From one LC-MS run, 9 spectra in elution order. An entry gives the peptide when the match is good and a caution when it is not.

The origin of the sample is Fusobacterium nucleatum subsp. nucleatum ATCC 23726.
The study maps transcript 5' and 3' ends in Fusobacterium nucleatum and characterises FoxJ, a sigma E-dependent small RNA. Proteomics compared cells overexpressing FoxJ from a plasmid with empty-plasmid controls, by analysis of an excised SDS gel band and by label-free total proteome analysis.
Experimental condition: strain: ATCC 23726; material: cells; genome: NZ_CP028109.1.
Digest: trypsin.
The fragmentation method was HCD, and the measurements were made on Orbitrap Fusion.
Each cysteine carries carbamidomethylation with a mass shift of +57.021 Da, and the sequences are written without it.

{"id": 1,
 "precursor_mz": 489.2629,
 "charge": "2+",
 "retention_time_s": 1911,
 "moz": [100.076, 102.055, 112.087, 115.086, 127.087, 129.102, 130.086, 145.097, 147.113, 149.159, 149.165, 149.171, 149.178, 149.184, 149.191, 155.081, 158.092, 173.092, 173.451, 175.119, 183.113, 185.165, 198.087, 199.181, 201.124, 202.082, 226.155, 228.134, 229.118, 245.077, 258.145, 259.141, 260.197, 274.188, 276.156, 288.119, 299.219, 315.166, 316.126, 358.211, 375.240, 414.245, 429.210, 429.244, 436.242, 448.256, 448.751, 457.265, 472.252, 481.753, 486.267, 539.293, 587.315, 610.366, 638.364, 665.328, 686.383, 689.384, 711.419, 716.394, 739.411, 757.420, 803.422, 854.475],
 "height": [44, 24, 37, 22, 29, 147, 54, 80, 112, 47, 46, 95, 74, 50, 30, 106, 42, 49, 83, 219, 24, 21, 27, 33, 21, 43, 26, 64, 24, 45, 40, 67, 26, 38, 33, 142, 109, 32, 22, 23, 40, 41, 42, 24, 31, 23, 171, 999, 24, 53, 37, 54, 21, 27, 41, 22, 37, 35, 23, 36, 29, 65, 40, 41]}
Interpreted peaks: none made
Rank 1: none found
Precursor neutral mass: 976.511 Da

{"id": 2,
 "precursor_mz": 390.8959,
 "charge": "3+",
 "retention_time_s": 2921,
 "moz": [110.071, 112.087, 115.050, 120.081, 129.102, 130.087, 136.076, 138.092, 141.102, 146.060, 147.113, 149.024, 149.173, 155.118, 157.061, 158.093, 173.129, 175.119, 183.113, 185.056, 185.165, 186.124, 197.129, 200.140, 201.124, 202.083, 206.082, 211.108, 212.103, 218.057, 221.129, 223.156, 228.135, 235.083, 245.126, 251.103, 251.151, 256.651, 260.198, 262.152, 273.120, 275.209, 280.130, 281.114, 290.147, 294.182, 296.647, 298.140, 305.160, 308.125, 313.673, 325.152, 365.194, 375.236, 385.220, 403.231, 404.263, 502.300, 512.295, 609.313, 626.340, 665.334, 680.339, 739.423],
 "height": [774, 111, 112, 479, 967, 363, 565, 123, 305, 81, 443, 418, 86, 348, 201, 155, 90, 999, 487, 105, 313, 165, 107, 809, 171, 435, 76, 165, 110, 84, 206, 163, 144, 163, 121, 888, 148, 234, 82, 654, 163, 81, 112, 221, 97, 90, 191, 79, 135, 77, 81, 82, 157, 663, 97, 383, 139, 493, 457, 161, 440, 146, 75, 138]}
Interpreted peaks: y_1 147.113; y_2 294.182; y_1-H2O 129.102; y_1-NH3 130.087; y_3-H2O 404.263; prec-NH3(3+) 385.220; imm(F) 120.081
Rank 1: NFFNLIKFK
Reliability: 15%
Alternative assignments: VVISAPATGDLK 10%; anything else 75%
Another sequence also explains some of the peaks.
Precursor neutral mass: 1169.666 Da
Probable second peptide in the scan: NLSNLNHISR/3 at m/z 389.88, with y_1 175.119; b_2 228.135; y_2 262.152; y_3 375.236; y_4 512.295; y_5 626.340; y_6 739.423

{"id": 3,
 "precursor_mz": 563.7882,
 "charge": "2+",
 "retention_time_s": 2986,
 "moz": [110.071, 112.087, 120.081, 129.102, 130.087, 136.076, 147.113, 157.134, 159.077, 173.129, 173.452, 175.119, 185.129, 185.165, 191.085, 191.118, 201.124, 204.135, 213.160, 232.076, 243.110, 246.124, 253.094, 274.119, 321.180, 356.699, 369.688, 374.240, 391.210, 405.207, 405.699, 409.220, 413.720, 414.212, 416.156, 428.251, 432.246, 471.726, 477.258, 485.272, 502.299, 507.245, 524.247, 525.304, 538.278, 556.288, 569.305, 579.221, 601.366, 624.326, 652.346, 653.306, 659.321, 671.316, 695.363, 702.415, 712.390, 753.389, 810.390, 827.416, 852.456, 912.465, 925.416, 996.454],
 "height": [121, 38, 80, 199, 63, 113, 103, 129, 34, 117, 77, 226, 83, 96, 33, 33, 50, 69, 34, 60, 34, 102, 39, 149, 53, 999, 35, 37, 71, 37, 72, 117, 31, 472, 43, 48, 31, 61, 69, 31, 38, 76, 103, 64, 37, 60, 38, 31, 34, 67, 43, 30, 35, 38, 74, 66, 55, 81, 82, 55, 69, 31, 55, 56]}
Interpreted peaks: none made
Rank 1: unidentified
Precursor neutral mass: 1125.562 Da

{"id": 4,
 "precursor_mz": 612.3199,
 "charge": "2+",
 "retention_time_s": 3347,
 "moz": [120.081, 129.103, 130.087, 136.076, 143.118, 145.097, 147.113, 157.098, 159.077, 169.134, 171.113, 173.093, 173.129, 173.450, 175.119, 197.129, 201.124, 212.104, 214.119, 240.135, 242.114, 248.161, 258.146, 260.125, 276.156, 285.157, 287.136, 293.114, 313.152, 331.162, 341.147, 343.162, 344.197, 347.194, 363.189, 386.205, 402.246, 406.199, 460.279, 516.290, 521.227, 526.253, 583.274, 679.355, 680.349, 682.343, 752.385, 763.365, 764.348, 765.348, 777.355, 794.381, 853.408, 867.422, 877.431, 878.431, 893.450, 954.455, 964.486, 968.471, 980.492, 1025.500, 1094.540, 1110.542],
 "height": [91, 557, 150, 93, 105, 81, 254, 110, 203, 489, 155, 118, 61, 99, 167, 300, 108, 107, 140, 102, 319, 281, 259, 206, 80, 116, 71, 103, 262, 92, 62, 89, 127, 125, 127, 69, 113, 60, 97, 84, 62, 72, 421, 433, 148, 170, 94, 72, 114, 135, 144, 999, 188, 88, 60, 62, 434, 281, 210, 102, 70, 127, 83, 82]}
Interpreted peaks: y_1 147.113; y_2 248.161; y_3 363.189; y_4 526.253; y_5 583.274; y_6 682.343; y_8 853.408; y_9 954.455; y_11 1110.542; b_2 171.113; y_1-H2O 129.103; y_1-NH3 130.087; a_2 143.118; int. GVT-H2O 240.135; int. GVT 258.146; imm(Y) 136.076
Rank 1: LGVTGNVGYDTK
Reliability: 95%
Alternative assignments: none found
Precursor mass error: +4.8 ppm
Backbone bonds with an ion: 10 of 11
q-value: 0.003
Protein's organism: Fusobacterium nucleatum
Precursor neutral mass: 1222.625 Da
Probable second peptide in the scan: KNDIYEIAEK/2 at m/z 611.82, with y_2 276.156; y_3 347.194; y_4 460.279; y_6 752.385; b_6 763.365; y_8 980.492; y_9 1094.540

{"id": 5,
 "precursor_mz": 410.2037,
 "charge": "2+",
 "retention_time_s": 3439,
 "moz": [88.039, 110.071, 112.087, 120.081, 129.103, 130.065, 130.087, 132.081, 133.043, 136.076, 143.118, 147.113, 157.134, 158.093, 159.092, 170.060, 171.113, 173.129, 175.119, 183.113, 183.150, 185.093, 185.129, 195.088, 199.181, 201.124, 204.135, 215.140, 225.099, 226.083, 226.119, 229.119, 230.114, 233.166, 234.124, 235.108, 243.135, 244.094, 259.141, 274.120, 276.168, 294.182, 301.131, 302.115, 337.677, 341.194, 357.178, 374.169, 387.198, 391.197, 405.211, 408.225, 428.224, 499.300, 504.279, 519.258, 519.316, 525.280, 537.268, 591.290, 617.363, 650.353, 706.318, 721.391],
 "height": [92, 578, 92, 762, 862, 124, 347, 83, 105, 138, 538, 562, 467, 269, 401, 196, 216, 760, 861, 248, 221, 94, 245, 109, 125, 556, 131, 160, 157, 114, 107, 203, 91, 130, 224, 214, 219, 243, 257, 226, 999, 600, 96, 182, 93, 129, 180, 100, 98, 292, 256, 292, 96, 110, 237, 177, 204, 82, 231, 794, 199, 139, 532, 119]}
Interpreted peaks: none made
Rank 1: unassigned
Precursor neutral mass: 818.393 Da

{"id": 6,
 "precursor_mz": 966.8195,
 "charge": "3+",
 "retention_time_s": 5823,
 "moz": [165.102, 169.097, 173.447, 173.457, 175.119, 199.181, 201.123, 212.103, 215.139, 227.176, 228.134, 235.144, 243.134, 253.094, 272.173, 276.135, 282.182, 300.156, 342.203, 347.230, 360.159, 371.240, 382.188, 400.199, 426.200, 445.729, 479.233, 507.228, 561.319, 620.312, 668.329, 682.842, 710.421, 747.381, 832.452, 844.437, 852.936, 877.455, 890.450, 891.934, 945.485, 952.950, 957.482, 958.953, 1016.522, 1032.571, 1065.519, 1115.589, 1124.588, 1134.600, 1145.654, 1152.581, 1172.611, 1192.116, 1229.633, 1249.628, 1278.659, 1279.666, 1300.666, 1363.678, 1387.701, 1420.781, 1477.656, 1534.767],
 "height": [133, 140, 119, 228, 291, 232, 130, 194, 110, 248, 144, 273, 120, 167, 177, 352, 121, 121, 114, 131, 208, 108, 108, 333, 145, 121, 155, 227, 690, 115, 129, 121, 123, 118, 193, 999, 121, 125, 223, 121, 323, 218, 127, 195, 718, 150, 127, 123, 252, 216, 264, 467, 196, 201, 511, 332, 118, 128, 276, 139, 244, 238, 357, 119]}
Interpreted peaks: none made
Rank 1: unidentified
Precursor neutral mass: 2897.437 Da

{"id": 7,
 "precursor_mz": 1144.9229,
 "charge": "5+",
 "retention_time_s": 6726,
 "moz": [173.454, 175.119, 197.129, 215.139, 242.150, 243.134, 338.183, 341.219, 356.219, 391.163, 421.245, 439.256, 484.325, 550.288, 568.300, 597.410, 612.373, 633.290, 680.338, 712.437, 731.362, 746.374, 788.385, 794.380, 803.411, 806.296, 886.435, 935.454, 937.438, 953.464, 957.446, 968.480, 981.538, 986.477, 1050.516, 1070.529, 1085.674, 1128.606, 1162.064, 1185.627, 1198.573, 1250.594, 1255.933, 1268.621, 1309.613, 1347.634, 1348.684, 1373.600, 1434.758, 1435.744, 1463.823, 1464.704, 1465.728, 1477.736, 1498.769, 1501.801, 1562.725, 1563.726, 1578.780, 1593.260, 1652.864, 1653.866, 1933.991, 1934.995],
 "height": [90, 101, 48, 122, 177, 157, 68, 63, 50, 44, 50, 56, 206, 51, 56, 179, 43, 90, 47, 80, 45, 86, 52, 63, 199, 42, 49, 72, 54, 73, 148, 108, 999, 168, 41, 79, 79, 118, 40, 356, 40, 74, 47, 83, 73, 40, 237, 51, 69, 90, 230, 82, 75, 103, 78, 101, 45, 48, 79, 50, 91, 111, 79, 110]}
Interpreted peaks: none made
Rank 1: none found
Precursor neutral mass: 5719.578 Da

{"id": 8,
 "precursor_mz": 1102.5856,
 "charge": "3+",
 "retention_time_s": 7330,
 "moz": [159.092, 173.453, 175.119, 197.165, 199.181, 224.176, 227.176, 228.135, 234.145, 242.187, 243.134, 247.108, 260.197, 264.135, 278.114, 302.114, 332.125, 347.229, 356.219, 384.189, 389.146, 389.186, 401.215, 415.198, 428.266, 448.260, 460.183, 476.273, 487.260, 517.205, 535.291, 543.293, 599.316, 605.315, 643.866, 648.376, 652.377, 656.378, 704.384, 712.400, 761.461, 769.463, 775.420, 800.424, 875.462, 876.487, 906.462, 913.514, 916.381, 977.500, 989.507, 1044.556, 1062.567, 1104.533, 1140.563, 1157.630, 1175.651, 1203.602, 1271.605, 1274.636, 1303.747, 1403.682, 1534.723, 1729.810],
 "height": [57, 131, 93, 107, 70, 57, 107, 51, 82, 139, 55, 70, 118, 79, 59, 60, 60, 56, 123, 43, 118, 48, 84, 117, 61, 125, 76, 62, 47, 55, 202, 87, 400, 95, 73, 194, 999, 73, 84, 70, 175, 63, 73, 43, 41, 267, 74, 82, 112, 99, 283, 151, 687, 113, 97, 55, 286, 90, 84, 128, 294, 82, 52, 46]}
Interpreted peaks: none made
Rank 1: unknown
Precursor neutral mass: 3304.735 Da

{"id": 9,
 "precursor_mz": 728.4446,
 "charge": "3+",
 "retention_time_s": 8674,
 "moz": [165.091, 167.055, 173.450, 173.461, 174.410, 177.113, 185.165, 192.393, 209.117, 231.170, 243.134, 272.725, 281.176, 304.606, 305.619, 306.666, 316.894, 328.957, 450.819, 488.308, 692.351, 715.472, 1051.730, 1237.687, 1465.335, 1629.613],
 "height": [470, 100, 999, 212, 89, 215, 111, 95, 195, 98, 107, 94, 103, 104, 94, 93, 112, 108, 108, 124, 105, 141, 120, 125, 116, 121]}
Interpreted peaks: none made
Rank 1: no peptide assigned
Precursor neutral mass: 2182.312 Da